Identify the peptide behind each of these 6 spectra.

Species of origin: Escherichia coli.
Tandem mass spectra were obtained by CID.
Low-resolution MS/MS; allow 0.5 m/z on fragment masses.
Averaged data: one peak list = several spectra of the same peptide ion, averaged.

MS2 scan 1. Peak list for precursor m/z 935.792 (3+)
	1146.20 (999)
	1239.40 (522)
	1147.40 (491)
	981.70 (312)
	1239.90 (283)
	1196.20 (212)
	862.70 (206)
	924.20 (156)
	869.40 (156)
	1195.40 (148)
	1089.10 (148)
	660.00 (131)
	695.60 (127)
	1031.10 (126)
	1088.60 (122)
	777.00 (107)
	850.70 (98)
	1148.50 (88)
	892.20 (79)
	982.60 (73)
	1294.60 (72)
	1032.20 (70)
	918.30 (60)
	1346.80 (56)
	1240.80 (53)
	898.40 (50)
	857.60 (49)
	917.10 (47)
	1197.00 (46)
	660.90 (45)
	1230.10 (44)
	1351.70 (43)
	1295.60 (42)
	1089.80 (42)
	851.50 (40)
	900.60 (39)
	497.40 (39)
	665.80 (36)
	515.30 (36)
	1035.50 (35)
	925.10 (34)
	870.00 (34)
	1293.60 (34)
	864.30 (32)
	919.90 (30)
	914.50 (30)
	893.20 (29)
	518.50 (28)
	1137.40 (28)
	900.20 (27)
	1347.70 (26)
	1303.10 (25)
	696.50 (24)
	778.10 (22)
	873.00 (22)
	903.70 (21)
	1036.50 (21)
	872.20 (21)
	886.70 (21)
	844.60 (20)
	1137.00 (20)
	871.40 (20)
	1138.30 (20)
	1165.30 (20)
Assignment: ISQSVDDVDFFYAPADFRETLLEK
Estimated confidence: secure
Lower-ranked matches: none
What each peak is:
	1146.20 (999) "y19++"
	1239.40 (522) "y21++"
	1147.40 (491) "n/a"
	981.70 (312) "y16++"
	1239.90 (283) "n/a"
	1196.20 (212) "n/a"
	862.70 (206) "n/a"
	924.20 (156) "y15++"
	869.40 (156) "y22+++"
	1195.40 (148) "y20++"
	1089.10 (148) "n/a"
	660.00 (131) "y11++"
	695.60 (127) "y12++"
	1031.10 (126) "y17++"
	1088.60 (122) "y18++ or b10-H2O+"
	777.00 (107) "y13++"
	850.70 (98) "y14++"
	1148.50 (88) "n/a"
	892.20 (79) "n/a"
	982.60 (73) "n/a"
	1294.60 (72) "n/a"
	1032.20 (70) "n/a"
	918.30 (60) "n/a"
	1346.80 (56) "y23++"
	1240.80 (53) "n/a"
	898.40 (50) "n/a"
	857.60 (49) "n/a"
	917.10 (47) "n/a"
	1197.00 (46) "n/a"
	660.90 (45) "n/a"
	1230.10 (44) "n/a"
	1351.70 (43) "n/a"
	1295.60 (42) "n/a"
	1089.80 (42) "n/a"
	851.50 (40) "n/a"
	900.60 (39) "n/a"
	497.40 (39) "n/a"
	665.80 (36) "n/a"
	515.30 (36) "b5+"
	1035.50 (35) "y8+"
	925.10 (34) "n/a"
	870.00 (34) "n/a"
	1293.60 (34) "n/a"
	864.30 (32) "n/a"
	919.90 (30) "n/a"
	914.50 (30) "n/a"
	893.20 (29) "n/a"
	518.50 (28) "n/a"
	1137.40 (28) "n/a"
	900.20 (27) "n/a"
	1347.70 (26) "n/a"
	1303.10 (25) "y22++"
	696.50 (24) "n/a"
	778.10 (22) "n/a"
	873.00 (22) "n/a"
	903.70 (21) "n/a"
	1036.50 (21) "y8+ M+1"
	872.20 (21) "n/a"
	886.70 (21) "n/a"
	844.60 (20) "b8+"
	1137.00 (20) "n/a"
	871.40 (20) "n/a"
	1138.30 (20) "n/a"
	1165.30 (20) "n/a"

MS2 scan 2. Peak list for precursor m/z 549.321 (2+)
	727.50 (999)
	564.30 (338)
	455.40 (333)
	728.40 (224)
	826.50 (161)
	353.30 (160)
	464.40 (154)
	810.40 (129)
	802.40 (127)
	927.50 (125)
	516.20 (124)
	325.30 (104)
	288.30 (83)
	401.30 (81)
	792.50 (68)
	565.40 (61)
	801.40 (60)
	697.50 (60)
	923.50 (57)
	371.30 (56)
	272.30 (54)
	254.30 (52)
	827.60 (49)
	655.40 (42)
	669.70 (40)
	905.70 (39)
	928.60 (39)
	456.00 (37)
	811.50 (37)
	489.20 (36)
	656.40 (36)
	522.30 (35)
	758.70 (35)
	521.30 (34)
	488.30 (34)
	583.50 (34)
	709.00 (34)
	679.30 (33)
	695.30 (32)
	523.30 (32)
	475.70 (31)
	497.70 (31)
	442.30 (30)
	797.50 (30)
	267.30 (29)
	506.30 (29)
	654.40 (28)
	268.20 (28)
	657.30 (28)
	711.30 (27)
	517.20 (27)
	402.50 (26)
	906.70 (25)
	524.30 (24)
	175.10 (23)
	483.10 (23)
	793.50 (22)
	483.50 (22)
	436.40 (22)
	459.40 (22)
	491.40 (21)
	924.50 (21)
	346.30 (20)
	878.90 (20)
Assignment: GLTVYYLLR
Estimated confidence: secure
Lower-ranked matches: none
What each peak is:
	727.50 (999) "y5+"
	564.30 (338) "y4+"
	455.40 (333) "y7-H2O++"
	728.40 (224) "y5+ M+1"
	826.50 (161) "y6+"
	353.30 (160) "b4-H2O+"
	464.40 (154) "y7++"
	810.40 (129) "b7+"
	802.40 (127) "n/a"
	927.50 (125) "y7+"
	516.20 (124) "b5-H2O+"
	325.30 (104) "n/a"
	288.30 (83) "y2+"
	401.30 (81) "y3+"
	792.50 (68) "b7-H2O+"
	565.40 (61) "y4+ M+1"
	801.40 (60) "n/a"
	697.50 (60) "b6+"
	923.50 (57) "b8+"
	371.30 (56) "b4+"
	272.30 (54) "b3+"
	254.30 (52) "b3-H2O+"
	827.60 (49) "y6+ M+1"
	655.40 (42) "n/a"
	669.70 (40) "n/a"
	905.70 (39) "n/a"
	928.60 (39) "y7+ M+1"
	456.00 (37) "n/a"
	811.50 (37) "b7+ M+1"
	489.20 (36) "n/a"
	656.40 (36) "n/a"
	522.30 (35) "n/a"
	758.70 (35) "n/a"
	521.30 (34) "n/a"
	488.30 (34) "n/a"
	583.50 (34) "n/a"
	709.00 (34) "n/a"
	679.30 (33) "b6-H2O+"
	695.30 (32) "n/a"
	523.30 (32) "n/a"
	475.70 (31) "n/a"
	497.70 (31) "n/a"
	442.30 (30) "n/a"
	797.50 (30) "n/a"
	267.30 (29) "n/a"
	506.30 (29) "n/a"
	654.40 (28) "n/a"
	268.20 (28) "n/a"
	657.30 (28) "n/a"
	711.30 (27) "n/a"
	517.20 (27) "b5-H2O+ M+1"
	402.50 (26) "n/a"
	906.70 (25) "n/a"
	524.30 (24) "n/a"
	175.10 (23) "y1+"
	483.10 (23) "n/a"
	793.50 (22) "b7-H2O+ M+1"
	483.50 (22) "n/a"
	436.40 (22) "n/a"
	459.40 (22) "n/a"
	491.40 (21) "n/a"
	924.50 (21) "b8+ M+1"
	346.30 (20) "n/a"
	878.90 (20) "n/a"

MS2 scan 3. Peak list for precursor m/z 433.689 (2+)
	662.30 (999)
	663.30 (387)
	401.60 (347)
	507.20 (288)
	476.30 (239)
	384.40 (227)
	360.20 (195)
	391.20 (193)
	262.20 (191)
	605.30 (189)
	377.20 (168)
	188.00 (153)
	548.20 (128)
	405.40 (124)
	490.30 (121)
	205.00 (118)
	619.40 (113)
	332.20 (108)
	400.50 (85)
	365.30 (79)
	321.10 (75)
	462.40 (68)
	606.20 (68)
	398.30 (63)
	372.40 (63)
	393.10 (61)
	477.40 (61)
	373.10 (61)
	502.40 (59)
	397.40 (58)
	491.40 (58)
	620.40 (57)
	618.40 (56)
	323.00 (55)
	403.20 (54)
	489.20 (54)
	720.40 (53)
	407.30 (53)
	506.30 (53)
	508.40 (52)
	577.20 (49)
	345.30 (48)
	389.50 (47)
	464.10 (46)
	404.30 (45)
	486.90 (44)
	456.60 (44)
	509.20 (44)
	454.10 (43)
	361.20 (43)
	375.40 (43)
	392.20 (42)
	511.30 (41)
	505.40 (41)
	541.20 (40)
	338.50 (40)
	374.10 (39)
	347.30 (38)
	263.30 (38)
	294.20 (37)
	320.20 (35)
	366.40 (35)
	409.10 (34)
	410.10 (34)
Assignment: GM(+15.99)WVDDK
Estimated confidence: secure
Lower-ranked matches: none
What each peak is:
	662.30 (999) "y5+"
	663.30 (387) "y5+ M+1"
	401.60 (347) "n/a"
	507.20 (288) "n/a"
	476.30 (239) "y4+"
	384.40 (227) "n/a"
	360.20 (195) "y3-NH3+"
	391.20 (193) "b3+"
	262.20 (191) "y2+"
	605.30 (189) "b5+"
	377.20 (168) "y3+"
	188.00 (153) "n/a"
	548.20 (128) "n/a"
	405.40 (124) "y6++"
	490.30 (121) "b4+"
	205.00 (118) "b2+"
	619.40 (113) "n/a"
	332.20 (108) "n/a"
	400.50 (85) "n/a"
	365.30 (79) "n/a"
	321.10 (75) "n/a"
	462.40 (68) "n/a"
	606.20 (68) "b5+ M+1"
	398.30 (63) "n/a"
	372.40 (63) "n/a"
	393.10 (61) "n/a"
	477.40 (61) "y4+ M+1"
	373.10 (61) "b3-H2O+"
	502.40 (59) "n/a"
	397.40 (58) "n/a"
	491.40 (58) "n/a"
	620.40 (57) "n/a"
	618.40 (56) "n/a"
	323.00 (55) "n/a"
	403.20 (54) "n/a"
	489.20 (54) "n/a"
	720.40 (53) "b6+"
	407.30 (53) "n/a"
	506.30 (53) "n/a"
	508.40 (52) "n/a"
	577.20 (49) "n/a"
	345.30 (48) "n/a"
	389.50 (47) "n/a"
	464.10 (46) "n/a"
	404.30 (45) "n/a"
	486.90 (44) "n/a"
	456.60 (44) "n/a"
	509.20 (44) "n/a"
	454.10 (43) "n/a"
	361.20 (43) "y3-NH3+ M+1"
	375.40 (43) "n/a"
	392.20 (42) "b3+ M+1"
	511.30 (41) "n/a"
	505.40 (41) "n/a"
	541.20 (40) "n/a"
	338.50 (40) "n/a"
	374.10 (39) "n/a"
	347.30 (38) "n/a"
	263.30 (38) "n/a"
	294.20 (37) "n/a"
	320.20 (35) "n/a"
	366.40 (35) "n/a"
	409.10 (34) "n/a"
	410.10 (34) "n/a"

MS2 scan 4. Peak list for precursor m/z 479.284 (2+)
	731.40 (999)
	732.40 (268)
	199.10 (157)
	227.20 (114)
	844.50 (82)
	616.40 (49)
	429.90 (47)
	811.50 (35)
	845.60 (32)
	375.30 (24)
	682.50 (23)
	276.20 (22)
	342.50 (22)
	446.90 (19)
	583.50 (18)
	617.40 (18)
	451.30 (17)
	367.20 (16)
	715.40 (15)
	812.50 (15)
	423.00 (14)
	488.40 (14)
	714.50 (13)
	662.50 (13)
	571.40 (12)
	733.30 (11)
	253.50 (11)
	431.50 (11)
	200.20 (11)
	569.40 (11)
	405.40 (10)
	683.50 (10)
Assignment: IIDQLVEK
Estimated confidence: secure
Lower-ranked matches: none
What each peak is:
	731.40 (999) "y6+"
	732.40 (268) "y6+ M+1"
	199.10 (157) "a2+"
	227.20 (114) "b2+"
	844.50 (82) "y7+"
	616.40 (49) "y5+"
	429.90 (47) "n/a"
	811.50 (35) "b7+"
	845.60 (32) "y7+ M+1"
	375.30 (24) "y3+"
	682.50 (23) "b6+"
	276.20 (22) "y2+"
	342.50 (22) "n/a"
	446.90 (19) "n/a"
	583.50 (18) "n/a"
	617.40 (18) "y5+ M+1"
	451.30 (17) "n/a"
	367.20 (16) "n/a"
	715.40 (15) "n/a"
	812.50 (15) "b7+ M+1"
	423.00 (14) "n/a"
	488.40 (14) "n/a"
	714.50 (13) "n/a"
	662.50 (13) "n/a"
	571.40 (12) "n/a"
	733.30 (11) "n/a"
	253.50 (11) "n/a"
	431.50 (11) "n/a"
	200.20 (11) "n/a"
	569.40 (11) "n/a"
	405.40 (10) "n/a"
	683.50 (10) "b6+ M+1"

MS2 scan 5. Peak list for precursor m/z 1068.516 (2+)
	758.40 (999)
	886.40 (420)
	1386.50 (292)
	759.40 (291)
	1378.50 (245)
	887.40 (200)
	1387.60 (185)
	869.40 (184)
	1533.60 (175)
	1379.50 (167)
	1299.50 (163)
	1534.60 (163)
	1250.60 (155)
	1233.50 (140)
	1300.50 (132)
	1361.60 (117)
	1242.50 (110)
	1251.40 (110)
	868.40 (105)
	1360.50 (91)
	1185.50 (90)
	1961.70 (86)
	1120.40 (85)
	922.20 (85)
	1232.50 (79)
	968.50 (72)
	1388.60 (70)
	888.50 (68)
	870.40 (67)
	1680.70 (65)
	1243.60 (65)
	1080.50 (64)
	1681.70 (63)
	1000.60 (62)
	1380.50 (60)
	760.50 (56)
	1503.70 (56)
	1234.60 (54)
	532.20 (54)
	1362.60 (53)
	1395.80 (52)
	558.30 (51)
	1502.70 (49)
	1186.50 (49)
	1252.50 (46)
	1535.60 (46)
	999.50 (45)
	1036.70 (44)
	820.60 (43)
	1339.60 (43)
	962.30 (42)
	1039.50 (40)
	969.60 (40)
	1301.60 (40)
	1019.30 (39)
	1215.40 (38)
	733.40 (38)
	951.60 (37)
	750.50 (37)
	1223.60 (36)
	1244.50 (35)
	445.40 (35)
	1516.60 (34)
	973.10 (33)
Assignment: LDNLFFSGGEGIQPEEVER
Estimated confidence: secure
Lower-ranked matches: none
What each peak is:
	758.40 (999) "y6+"
	886.40 (420) "y7+"
	1386.50 (292) "y13+"
	759.40 (291) "y6+ M+1"
	1378.50 (245) "b13+"
	887.40 (200) "y7+ M+1"
	1387.60 (185) "y13+ M+1"
	869.40 (184) "y7-NH3+"
	1533.60 (175) "y14+"
	1379.50 (167) "b13+ M+1"
	1299.50 (163) "y12+"
	1534.60 (163) "y14+ M+1"
	1250.60 (155) "b12+"
	1233.50 (140) "b12-NH3+"
	1300.50 (132) "y12+ M+1"
	1361.60 (117) "b13-NH3+"
	1242.50 (110) "y11+"
	1251.40 (110) "b12+ M+1"
	868.40 (105) "y7-H2O+"
	1360.50 (91) "b13-H2O+"
	1185.50 (90) "y10+"
	1961.70 (86) "b18+"
	1120.40 (85) "b11-NH3+"
	922.20 (85) "n/a"
	1232.50 (79) "b12-H2O+"
	968.50 (72) "n/a"
	1388.60 (70) "n/a"
	888.50 (68) "n/a"
	870.40 (67) "y7-NH3+ M+1"
	1680.70 (65) "y15+"
	1243.60 (65) "y11+ M+1"
	1080.50 (64) "b10+"
	1681.70 (63) "y15+ M+1"
	1000.60 (62) "n/a"
	1380.50 (60) "n/a"
	760.50 (56) "n/a"
	1503.70 (56) "n/a"
	1234.60 (54) "b12-NH3+ M+1"
	532.20 (54) "y4+"
	1362.60 (53) "b13-NH3+ M+1"
	1395.80 (52) "n/a"
	558.30 (51) "n/a"
	1502.70 (49) "n/a"
	1186.50 (49) "y10+ M+1"
	1252.50 (46) "n/a"
	1535.60 (46) "n/a"
	999.50 (45) "y8+"
	1036.70 (44) "n/a"
	820.60 (43) "n/a"
	1339.60 (43) "n/a"
	962.30 (42) "n/a"
	1039.50 (40) "y9-NH3+"
	969.60 (40) "n/a"
	1301.60 (40) "n/a"
	1019.30 (39) "n/a"
	1215.40 (38) "n/a"
	733.40 (38) "b6-NH3+"
	951.60 (37) "b9+"
	750.50 (37) "b6+"
	1223.60 (36) "n/a"
	1244.50 (35) "n/a"
	445.40 (35) "n/a"
	1516.60 (34) "y14-NH3+"
	973.10 (33) "n/a"

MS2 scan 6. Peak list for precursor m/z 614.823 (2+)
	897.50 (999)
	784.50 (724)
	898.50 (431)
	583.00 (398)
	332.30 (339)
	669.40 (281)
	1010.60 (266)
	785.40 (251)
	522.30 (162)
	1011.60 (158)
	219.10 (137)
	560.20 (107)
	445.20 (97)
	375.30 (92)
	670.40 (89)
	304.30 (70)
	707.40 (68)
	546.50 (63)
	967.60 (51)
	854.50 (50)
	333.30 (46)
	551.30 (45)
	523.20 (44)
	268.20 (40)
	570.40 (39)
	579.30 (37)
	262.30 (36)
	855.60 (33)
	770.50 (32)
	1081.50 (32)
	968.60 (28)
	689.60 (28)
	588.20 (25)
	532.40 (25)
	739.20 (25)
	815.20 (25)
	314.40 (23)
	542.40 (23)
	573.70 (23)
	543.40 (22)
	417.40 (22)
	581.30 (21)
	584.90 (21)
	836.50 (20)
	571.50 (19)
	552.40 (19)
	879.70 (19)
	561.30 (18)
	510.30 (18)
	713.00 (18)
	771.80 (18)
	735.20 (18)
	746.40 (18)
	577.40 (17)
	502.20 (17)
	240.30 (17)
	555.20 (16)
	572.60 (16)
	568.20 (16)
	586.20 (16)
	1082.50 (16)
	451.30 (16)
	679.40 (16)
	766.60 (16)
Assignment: M(+15.99)ALLDFFLSR
Estimated confidence: secure
Lower-ranked matches: none
What each peak is:
	897.50 (999) "y7+"
	784.50 (724) "y6+"
	898.50 (431) "y7+ M+1"
	583.00 (398) "n/a"
	332.30 (339) "b3+"
	669.40 (281) "y5+"
	1010.60 (266) "y8+"
	785.40 (251) "y6+ M+1"
	522.30 (162) "y4+"
	1011.60 (158) "y8+ M+1"
	219.10 (137) "b2+"
	560.20 (107) "b5+"
	445.20 (97) "b4+"
	375.30 (92) "y3+"
	670.40 (89) "y5+ M+1"
	304.30 (70) "a3+"
	707.40 (68) "b6+"
	546.50 (63) "n/a"
	967.60 (51) "b8+"
	854.50 (50) "b7+"
	333.30 (46) "n/a"
	551.30 (45) "n/a"
	523.20 (44) "y4+ M+1"
	268.20 (40) "n/a"
	570.40 (39) "n/a"
	579.30 (37) "n/a"
	262.30 (36) "y2+"
	855.60 (33) "b7+ M+1"
	770.50 (32) "n/a"
	1081.50 (32) "n/a"
	968.60 (28) "b8+ M+1"
	689.60 (28) "n/a"
	588.20 (25) "n/a"
	532.40 (25) "n/a"
	739.20 (25) "n/a"
	815.20 (25) "n/a"
	314.40 (23) "n/a"
	542.40 (23) "b5-H2O+"
	573.70 (23) "n/a"
	543.40 (22) "n/a"
	417.40 (22) "a4+"
	581.30 (21) "n/a"
	584.90 (21) "n/a"
	836.50 (20) "b7-H2O+"
	571.50 (19) "n/a"
	552.40 (19) "n/a"
	879.70 (19) "n/a"
	561.30 (18) "b5+ M+1"
	510.30 (18) "n/a"
	713.00 (18) "n/a"
	771.80 (18) "n/a"
	735.20 (18) "n/a"
	746.40 (18) "n/a"
	577.40 (17) "n/a"
	502.20 (17) "n/a"
	240.30 (17) "n/a"
	555.20 (16) "n/a"
	572.60 (16) "n/a"
	568.20 (16) "n/a"
	586.20 (16) "n/a"
	1082.50 (16) "n/a"
	451.30 (16) "n/a"
	679.40 (16) "n/a"
	766.60 (16) "n/a"